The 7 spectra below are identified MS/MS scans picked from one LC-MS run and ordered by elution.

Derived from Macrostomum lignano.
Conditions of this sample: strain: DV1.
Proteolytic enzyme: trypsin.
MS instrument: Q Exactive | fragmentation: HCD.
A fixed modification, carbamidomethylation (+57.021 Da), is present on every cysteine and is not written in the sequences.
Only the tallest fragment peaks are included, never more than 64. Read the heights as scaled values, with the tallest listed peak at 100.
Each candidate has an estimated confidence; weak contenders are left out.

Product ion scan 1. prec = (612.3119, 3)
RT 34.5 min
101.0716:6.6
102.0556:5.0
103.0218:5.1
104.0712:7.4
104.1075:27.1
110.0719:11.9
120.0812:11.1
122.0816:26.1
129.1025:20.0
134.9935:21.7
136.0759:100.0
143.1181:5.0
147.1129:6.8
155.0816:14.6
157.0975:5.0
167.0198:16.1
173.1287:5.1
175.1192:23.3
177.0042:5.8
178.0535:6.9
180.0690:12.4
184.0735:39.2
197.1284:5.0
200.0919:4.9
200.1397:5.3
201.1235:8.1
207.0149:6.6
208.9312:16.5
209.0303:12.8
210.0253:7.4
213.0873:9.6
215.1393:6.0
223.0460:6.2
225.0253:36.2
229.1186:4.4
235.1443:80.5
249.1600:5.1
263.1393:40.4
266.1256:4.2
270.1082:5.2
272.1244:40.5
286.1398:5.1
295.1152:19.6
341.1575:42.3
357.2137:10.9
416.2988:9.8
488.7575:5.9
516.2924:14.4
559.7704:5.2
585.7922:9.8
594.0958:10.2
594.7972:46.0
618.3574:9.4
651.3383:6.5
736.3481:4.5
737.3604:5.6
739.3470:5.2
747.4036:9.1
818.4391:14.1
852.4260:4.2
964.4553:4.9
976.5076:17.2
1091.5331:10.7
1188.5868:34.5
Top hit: VYVGDLPDGTAESDIKR, probability 99%
Formula: C79H127N21O29
Theoretical neutral mass: 1833.9109 Da
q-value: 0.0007
Precursor neutral mass: 1833.914 Da
Residues the ladder does not order: V1-Y2, G4-D5, G9-T10, S13-D14, I15-K16
Fragment assignments:
  175.1192 y_1 +R
  416.2988 y_3 +IK
  618.3574 y_5 +SD
  747.4036 y_6 +E
  818.4391 y_7 +A
  976.5076 y_9 +GT
  488.7575 y_9^2
  1091.5331 y_10 +D
  1188.5868 y_11 +P
  594.7972 y_11^2
  651.3383 y_12^2 +L
  737.3604 y_14^2 +GD
  263.1393 b_2 +VY
  200.1397 y_3-17^2
  585.7922 y_11-18^2
  235.1443 a_2
  129.1025 int(VG-28)
  157.0975 int(VG)
  201.1235 int(DL-28)
  213.0873 int(PD)
  229.1186 int(DL)
  270.1082 int(PDG)
  272.1244 int(VGD)
  286.1398 int(GDL)
  357.2137 int(DIK)
  102.0556 Imm-E
  136.0759 Imm-Y

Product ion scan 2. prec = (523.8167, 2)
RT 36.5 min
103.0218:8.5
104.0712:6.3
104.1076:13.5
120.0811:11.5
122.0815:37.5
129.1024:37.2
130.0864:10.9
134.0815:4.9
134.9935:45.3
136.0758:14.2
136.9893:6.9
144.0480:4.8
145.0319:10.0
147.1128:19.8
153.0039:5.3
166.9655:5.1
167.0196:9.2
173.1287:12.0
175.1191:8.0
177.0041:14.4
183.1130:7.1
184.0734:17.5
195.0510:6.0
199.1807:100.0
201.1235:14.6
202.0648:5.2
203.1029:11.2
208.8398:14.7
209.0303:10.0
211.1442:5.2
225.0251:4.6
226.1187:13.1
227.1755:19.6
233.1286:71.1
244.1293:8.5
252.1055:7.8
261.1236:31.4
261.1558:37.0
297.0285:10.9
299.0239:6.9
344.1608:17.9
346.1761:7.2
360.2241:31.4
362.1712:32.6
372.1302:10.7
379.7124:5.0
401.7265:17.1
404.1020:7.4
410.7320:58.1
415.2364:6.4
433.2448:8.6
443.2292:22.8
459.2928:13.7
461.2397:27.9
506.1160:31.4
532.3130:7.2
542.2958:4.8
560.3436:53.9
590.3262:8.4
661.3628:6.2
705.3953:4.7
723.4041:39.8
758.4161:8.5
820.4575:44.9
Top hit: LLPYTVVNK, probability 99%
Formula: C50H83N11O13
Theoretical neutral mass: 1045.6172 Da
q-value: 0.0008
Precursor neutral mass: 1045.619 Da
Residues the ladder does not order: none
Fragment assignments:
  147.1128 y_1 +K
  261.1558 y_2 +N
  360.2241 y_3 +V
  459.2928 y_4 +V
  560.3436 y_5 +T
  723.4041 y_6 +Y
  820.4575 y_7 +P
  410.7320 y_7^2
  227.1755 b_2 +LL
  129.1024 y_1-18
  130.0864 y_1-17
  244.1293 y_2-17
  705.3953 y_6-18
  401.7265 y_7-18^2
  199.1807 a_2
  173.1287 int(TV-28)
  183.1130 int(TV-18)
  201.1235 int(TV)
  211.1442 int(LP)
  233.1286 int(PY-28)
  261.1236 int(PY)
  344.1608 int(PYT-18)
  362.1712 int(PYT)
  461.2397 int(PYTV)
  136.0758 Imm-Y

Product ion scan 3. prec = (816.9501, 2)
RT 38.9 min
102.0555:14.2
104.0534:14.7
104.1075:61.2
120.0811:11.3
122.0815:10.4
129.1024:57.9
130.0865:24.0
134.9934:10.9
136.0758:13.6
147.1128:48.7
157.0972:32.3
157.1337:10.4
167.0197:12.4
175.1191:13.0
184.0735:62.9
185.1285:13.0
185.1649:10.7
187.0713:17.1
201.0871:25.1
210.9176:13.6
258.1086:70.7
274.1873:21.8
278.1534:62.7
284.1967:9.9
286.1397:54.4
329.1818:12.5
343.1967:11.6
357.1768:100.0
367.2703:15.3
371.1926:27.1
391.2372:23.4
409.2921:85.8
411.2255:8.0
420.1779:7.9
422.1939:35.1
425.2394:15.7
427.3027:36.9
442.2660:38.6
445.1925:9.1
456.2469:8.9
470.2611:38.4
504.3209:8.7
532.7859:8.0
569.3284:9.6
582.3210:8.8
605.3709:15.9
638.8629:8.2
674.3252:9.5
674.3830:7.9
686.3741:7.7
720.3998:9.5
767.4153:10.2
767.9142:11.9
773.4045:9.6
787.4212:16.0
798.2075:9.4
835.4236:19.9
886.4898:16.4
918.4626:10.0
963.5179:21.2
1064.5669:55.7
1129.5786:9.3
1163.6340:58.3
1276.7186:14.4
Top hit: VGEAIVTKDDTLLMK, probability 99%
Formula: C71H125N17O24S
Theoretical neutral mass: 1631.8804 Da
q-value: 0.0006
Precursor neutral mass: 1631.886 Da
Residues the ladder does not order: none
Fragment assignments:
  147.1128 y_1 +K
  278.1534 y_2 +M
  391.2372 y_3 +L
  504.3209 y_4 +L
  605.3709 y_5 +T
  720.3998 y_6 +D
  835.4236 y_7 +D
  963.5179 y_8 +K
  1064.5669 y_9 +T
  532.7859 y_9^2
  1163.6340 y_10 +V
  582.3210 y_10^2
  1276.7186 y_11 +I
  638.8629 y_11^2
  674.3830 y_12^2 +A
  767.4153 y_14^2 +GE
  157.0972 b_2 +VG
  286.1397 b_3 +E
  357.1768 b_4 +A
  470.2611 b_5 +I
  569.3284 b_6 +V
  1129.5786 b_11
  130.0865 y_1-17
  129.1024 a_2
  329.1818 a_4
  442.2660 a_5
  157.1337 int(AI-28)
  185.1285 int(AI)
  187.0713 int(GE)
  201.0871 int(EA)
  258.1086 int(GEA)
  284.1967 int(AIV)
  371.1926 int(GEAI)
  445.1925 int(DDTL)
  102.0555 Imm-E
  104.0534 Imm-M
  767.9142 y_14^2 M+1

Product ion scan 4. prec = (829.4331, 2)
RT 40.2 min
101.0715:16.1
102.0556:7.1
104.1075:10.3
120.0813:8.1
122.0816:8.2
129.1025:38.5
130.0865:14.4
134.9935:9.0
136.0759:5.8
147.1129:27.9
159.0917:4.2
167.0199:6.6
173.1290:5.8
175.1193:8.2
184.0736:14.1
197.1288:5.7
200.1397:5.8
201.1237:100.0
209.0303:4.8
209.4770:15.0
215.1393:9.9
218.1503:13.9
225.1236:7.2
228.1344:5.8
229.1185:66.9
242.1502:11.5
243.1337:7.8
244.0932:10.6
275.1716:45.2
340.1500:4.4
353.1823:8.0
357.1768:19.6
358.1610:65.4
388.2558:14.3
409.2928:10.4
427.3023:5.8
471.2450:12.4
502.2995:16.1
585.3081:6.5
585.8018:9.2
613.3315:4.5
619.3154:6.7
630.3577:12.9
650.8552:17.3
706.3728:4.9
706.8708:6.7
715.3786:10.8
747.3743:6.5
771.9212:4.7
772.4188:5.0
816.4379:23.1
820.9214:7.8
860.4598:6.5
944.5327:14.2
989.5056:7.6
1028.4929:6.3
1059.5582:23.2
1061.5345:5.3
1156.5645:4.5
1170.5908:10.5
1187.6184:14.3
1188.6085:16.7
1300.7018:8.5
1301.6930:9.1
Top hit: DIELQDKWQNIGAK, probability 99%
Formula: C73H116N20O24
Theoretical neutral mass: 1656.8471 Da
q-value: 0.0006
Precursor neutral mass: 1656.852 Da
Residues the ladder does not order: none
Fragment assignments:
  147.1129 y_1 +K
  218.1503 y_2 +A
  275.1716 y_3 +G
  388.2558 y_4 +I
  502.2995 y_5 +N
  630.3577 y_6 +Q
  816.4379 y_7 +W
  944.5327 y_8 +K
  1059.5582 y_9 +D
  1187.6184 y_10 +Q
  1300.7018 y_11 +L
  650.8552 y_11^2
  715.3786 y_12^2 +E
  771.9212 y_13^2 +I
  229.1185 b_2 +DI
  358.1610 b_3 +E
  471.2450 b_4 +L
  1156.5645 b_9
  129.1025 y_1-18
  130.0865 y_1-17
  200.1397 y_2-18
  613.3315 y_6-17
  1170.5908 y_10-17
  585.3081 y_10-18^2
  585.8018 y_10-17^2
  706.3728 y_12-18^2
  340.1500 b_3-18
  747.3743 b_13-18^2
  201.1237 a_2
  820.9214 p-17^2
  215.1393 int(IE-28)
  225.1236 int(IE-18)
  228.1344 int(NI)
  242.1502 int(LQ)
  243.1337 int(IE)
  244.0932 int(QD)
  357.1768 int(LQD)
  101.0715 Imm-Q
  102.0556 Imm-E
  159.0917 Imm-W
  706.8708 y_12-18^2 M+1
  772.4188 y_13^2 M+1

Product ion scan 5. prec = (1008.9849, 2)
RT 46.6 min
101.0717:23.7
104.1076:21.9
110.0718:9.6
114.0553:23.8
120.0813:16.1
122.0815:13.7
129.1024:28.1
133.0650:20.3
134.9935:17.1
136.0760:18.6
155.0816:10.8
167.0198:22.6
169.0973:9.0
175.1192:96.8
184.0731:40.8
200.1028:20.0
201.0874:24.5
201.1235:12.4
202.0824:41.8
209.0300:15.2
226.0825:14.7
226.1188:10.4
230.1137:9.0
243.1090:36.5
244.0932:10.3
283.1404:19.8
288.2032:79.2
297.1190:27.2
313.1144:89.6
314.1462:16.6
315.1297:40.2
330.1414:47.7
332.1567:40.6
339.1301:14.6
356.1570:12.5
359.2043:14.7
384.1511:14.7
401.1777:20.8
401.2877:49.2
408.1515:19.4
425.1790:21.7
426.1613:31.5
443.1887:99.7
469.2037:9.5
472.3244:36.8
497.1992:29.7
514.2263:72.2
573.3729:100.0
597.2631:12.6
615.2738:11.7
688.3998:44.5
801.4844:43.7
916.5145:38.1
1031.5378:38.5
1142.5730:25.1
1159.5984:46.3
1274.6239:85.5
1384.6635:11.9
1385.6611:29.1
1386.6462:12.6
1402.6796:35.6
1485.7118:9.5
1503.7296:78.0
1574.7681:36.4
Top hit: (ac)-ASNQATQDQDDLDTAILR, probability 90%
Formula: C81H133N25O35
Theoretical neutral mass: 2015.9396 Da
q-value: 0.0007
Precursor neutral mass: 2015.955 Da
Residues the ladder does not order: none
Fragment assignments:
  175.1192 y_1 +R
  288.2032 y_2 +L
  401.2877 y_3 +I
  472.3244 y_4 +A
  573.3729 y_5 +T
  688.3998 y_6 +D
  801.4844 y_7 +L
  916.5145 y_8 +D
  1031.5378 y_9 +D
  1159.5984 y_10 +Q
  1274.6239 y_11 +D
  1402.6796 y_12 +Q
  1503.7296 y_13 +T
  1574.7681 y_14 +A
  114.0553 b_1 +(ac)-A
  201.0874 b_2 +S
  315.1297 b_3 +N
  443.1887 b_4 +Q
  514.2263 b_5 +A
  615.2738 b_6 +T
  1142.5730 y_10-17
  1384.6635 y_12-18
  1385.6611 y_12-17
  1485.7118 y_13-18
  297.1190 b_3-18
  425.1790 b_4-18
  426.1613 b_4-17
  497.1992 b_5-17
  597.2631 b_6-18
  184.0731 int(SN-18)
  200.1028 int(QA)
  202.0824 int(SN)
  230.1137 int(TQ)
  243.1090 int(NQ)
  244.0932 int(QD)
  314.1462 int(NQA)
  330.1414 int(SNQ)
  401.1777 int(SNQA)
  101.0717 Imm-Q

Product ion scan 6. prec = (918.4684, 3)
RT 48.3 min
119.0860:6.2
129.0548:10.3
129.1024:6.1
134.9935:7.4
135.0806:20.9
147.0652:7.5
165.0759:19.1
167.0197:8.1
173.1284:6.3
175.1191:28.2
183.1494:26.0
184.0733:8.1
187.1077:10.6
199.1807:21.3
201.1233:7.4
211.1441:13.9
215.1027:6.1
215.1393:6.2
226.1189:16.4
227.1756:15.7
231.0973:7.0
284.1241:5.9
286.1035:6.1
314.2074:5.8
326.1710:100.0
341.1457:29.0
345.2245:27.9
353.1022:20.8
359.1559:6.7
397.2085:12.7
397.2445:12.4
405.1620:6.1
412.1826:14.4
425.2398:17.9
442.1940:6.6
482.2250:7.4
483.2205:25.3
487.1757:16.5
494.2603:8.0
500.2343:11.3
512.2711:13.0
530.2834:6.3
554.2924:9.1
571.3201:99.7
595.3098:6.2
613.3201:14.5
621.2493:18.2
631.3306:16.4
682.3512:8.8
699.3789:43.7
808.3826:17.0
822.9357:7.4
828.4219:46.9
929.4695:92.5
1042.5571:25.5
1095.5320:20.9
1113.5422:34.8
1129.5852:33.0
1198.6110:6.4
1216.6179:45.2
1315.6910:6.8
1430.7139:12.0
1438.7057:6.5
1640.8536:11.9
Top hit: LLSSETPQDAAPIDVSSLTEQPEGIR, probability 99%
Formula: C117H193N31O45
Theoretical neutral mass: 2752.3767 Da
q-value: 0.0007
Precursor neutral mass: 2752.383 Da
Residues the ladder does not order: S4-E5, P7-A11, P12-I13, P22-E23, G24-I25
Fragment assignments:
  175.1191 y_1 +R
  345.2245 y_3 +GI
  571.3201 y_5 +PE
  699.3789 y_6 +Q
  828.4219 y_7 +E
  929.4695 y_8 +T
  1042.5571 y_9 +L
  1129.5852 y_10 +S
  1216.6179 y_11 +S
  1315.6910 y_12 +V
  1430.7139 y_13 +D
  1640.8536 y_15 +PI
  227.1756 b_2 +LL
  314.2074 b_3 +S
  530.2834 b_5 +SE
  631.3306 b_6 +T
  1113.5422 b_11
  1438.7057 b_14 +PID
  554.2924 y_5-17
  682.3512 y_6-17
  1198.6110 y_11-18
  512.2711 b_5-18
  613.3201 b_6-18
  1095.5320 b_11-18
  199.1807 a_2
  173.1284 int(LS-28)
  183.1494 int(PI-28)
  187.1077 int(VS)
  201.1233 int(LS)
  211.1441 int(PI)
  215.1027 int(DV)
  215.1393 int(LT)
  226.1189 int(PQ)
  231.0973 int(ET)
  284.1241 int(PEG)
  326.1710 int(PID)
  341.1457 int(PQD)
  359.1559 int(TEQ)
  397.2085 int(APID)
  405.1620 int(SSET)
  412.1826 int(PQDA)
  425.2398 int(PIDV)
  442.1940 int(TPQD)
  483.2205 int(PQDAA)

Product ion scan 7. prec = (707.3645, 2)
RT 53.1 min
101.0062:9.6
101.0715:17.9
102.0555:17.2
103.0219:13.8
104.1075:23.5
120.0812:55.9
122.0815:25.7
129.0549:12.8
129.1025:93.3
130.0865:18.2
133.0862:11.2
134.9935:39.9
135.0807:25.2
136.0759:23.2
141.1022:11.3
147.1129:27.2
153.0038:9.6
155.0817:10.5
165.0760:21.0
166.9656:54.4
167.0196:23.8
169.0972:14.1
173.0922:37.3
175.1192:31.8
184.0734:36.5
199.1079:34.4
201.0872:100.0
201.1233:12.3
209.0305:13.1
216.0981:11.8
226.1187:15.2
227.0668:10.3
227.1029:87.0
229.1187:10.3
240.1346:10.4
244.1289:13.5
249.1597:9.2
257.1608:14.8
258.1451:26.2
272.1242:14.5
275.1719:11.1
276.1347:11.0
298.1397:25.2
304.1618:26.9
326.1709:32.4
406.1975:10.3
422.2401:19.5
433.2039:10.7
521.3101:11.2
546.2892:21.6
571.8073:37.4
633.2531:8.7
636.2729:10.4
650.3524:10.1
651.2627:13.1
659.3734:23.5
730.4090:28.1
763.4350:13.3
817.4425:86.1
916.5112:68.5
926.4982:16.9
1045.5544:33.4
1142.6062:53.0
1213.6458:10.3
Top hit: AEAPEVSAILEER, probability 99%
Formula: C60H100N16O23
Theoretical neutral mass: 1412.7147 Da
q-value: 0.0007
Precursor neutral mass: 1412.714 Da
Residues the ladder does not order: A1-E2
Fragment assignments:
  175.1192 y_1 +R
  304.1618 y_2 +E
  433.2039 y_3 +E
  546.2892 y_4 +L
  659.3734 y_5 +I
  730.4090 y_6 +A
  817.4425 y_7 +S
  916.5112 y_8 +V
  1045.5544 y_9 +E
  1142.6062 y_10 +P
  571.8073 y_10^2
  1213.6458 y_11 +A
  201.0872 b_2 +AE
  272.1242 b_3 +A
  173.0922 a_2
  244.1289 a_3
  240.1346 int(VSA-18)
  258.1451 int(VSA)
  298.1397 int(EAP)
  326.1709 int(PEV)
  102.0555 Imm-E